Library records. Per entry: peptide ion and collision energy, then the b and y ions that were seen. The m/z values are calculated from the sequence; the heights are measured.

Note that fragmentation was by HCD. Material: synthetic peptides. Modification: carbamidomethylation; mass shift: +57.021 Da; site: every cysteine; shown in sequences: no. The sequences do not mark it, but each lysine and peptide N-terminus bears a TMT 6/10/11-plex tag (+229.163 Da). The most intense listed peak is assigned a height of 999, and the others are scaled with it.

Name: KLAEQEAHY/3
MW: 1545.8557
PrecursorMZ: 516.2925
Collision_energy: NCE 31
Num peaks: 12
182.081 30 y1
294.218 10 b1++
319.140 140 y2
350.760 20 b2++
386.278 40 b3++
390.177 50 y3
450.800 90 b4++
514.829 170 b5++
579.350 839 b6++
614.869 999 b7++
683.398 30 b8++
1228.730 20 b7

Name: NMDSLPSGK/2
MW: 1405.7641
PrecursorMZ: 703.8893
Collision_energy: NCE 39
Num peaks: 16
344.213 400 b1
376.276 130 y1
433.297 180 y2
475.254 110 b2
520.329 90 y3
590.281 669 b3
617.382 999 y4
677.313 450 b4
730.466 90 y5
790.397 280 b5
817.498 190 y6
887.449 10 b6
932.525 60 y7
974.481 20 b7
1031.503 20 b8
1063.566 30 y8

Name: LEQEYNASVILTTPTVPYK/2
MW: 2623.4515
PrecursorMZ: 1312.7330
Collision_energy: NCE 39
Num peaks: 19
343.254 110 b1
376.276 260 y1
472.297 170 b2
539.339 30 y2
600.355 110 b3
636.392 999 y3
729.398 270 b4
735.460 80 y4
892.461 140 b5
933.561 230 y6
1006.504 230 b6
1034.608 60 y7
1077.541 130 b7
1135.656 40 y8
1164.573 230 b8
1248.740 40 y9
1263.642 190 b9
1376.726 130 b10
1489.810 80 b11

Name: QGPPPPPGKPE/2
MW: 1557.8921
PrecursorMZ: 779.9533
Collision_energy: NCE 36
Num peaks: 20
245.113 70 y2
358.229 819 b1
378.726 20 y5++
415.250 899 b2
427.253 130 y6++
475.779 200 y7++
512.303 460 b3
524.305 190 y8++
572.832 160 y9++
601.343 20 y10++
602.371 60 y3
657.900 999 b9++
659.393 60 y4
706.427 170 b10++
756.445 260 y5
853.498 500 y6
950.551 500 y7
1047.604 320 y8
1144.656 130 y9
1201.678 140 y10

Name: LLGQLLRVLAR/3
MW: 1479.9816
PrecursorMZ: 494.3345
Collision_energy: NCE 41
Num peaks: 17
175.119 999 y1
246.156 120 y2
343.254 430 b1
359.240 230 y3
420.793 50 y7++
456.338 370 b2
458.309 410 y4
512.347 390 b7++
513.360 549 b3
561.882 190 b8++
569.875 320 y10++
618.424 200 b9++
641.418 919 b4
653.942 150 b10++
754.502 330 b5
867.586 60 b6
1122.756 100 b8

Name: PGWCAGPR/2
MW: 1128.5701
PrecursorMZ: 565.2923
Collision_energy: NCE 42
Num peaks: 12
175.119 709 y1
272.172 370 y2
329.193 403 y3
384.244 660 b2
400.230 516 y4
560.261 387 y5
570.324 758 b3
730.354 999 b4
746.340 210 y6
801.392 516 b5
803.362 516 y7
858.413 790 b6

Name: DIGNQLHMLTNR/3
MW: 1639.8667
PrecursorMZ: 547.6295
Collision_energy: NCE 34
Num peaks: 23
175.119 134 y1
289.162 31 y2
345.197 113 b1
386.200 566 y6++
390.210 165 y3
442.742 62 y7++
458.281 227 b2
503.294 505 y4
504.277 474 b7++
506.771 10 y8++
515.303 278 b3
569.797 134 b8++
592.304 31 y10++
626.339 62 b9++
629.346 381 b4
634.334 999 y5
648.846 41 y11++
676.863 21 b10++
733.885 31 b11++
757.404 721 b5
771.393 793 y6
870.488 443 b6
884.477 103 y7

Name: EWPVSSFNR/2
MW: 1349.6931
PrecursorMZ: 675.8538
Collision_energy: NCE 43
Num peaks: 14
175.119 579 y1
289.162 60 y2
359.213 999 b1
436.230 40 y3
523.262 50 y4
545.292 400 b2
610.294 70 y5
642.345 60 b3
709.363 30 y6
741.413 60 b4
806.416 190 y7
828.445 50 b5
915.477 30 b6
992.495 110 y8

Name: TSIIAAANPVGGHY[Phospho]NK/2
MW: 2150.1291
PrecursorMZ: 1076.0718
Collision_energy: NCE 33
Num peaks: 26
331.218 210 b1
376.276 430 y1
418.250 260 b2
490.319 140 y2
531.334 589 b3
590.789 70 y8++
644.418 779 b4
715.455 809 b5
733.348 210 y3
754.366 70 y12++
786.492 689 b6
810.908 70 y13++
857.529 500 b7
870.407 140 y4
888.438 60 b15++
927.429 280 y5
971.572 999 b8
984.450 629 y6
1083.519 90 y7
1167.693 170 b10
1180.571 869 y8
1294.614 250 y9
1365.651 190 y10
1436.688 170 y11
1507.726 280 y12
1620.810 110 y13

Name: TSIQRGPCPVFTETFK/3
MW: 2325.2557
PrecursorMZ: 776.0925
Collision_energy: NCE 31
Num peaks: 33
331.218 296 b1
376.276 943 y1
408.250 407 b5++
418.250 166 b2
436.761 130 b6++
485.288 166 b7++
523.344 462 y2
531.334 204 b3
565.303 444 b8++
599.339 130 y8++
613.829 166 b9++
624.392 684 y3
659.393 222 b4
663.364 796 b10++
736.898 703 b11++
753.434 796 y4
787.422 278 b12++
815.494 130 b5
834.443 166 y12++
851.943 814 b13++
854.482 833 y5
898.472 278 y13++
902.467 537 b14++
955.014 259 y14++
976.001 314 b15++
998.530 703 y15++
1001.551 999 y6
1100.619 148 y7
1129.599 130 b8
1197.672 555 y8
1325.720 111 b10
1454.755 92 y10
1511.777 166 y11

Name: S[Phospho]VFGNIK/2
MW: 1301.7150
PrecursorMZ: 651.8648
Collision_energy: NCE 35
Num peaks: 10
376.276 999 y1
397.169 549 b1
489.360 290 y2
496.237 30 b2
660.424 619 y4
700.327 40 b4
807.493 599 y5
814.370 80 b5
906.561 350 y6
927.454 50 b6

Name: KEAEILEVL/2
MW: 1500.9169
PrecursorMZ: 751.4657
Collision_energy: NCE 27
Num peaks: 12
132.102 10 y1
231.170 40 y2
360.213 10 y3
458.779 60 b4++
515.321 130 b5++
571.863 240 b6++
636.384 999 b7++
685.918 879 b8++
916.550 20 b4
1029.635 20 b5
1142.719 20 b6
1271.761 20 b7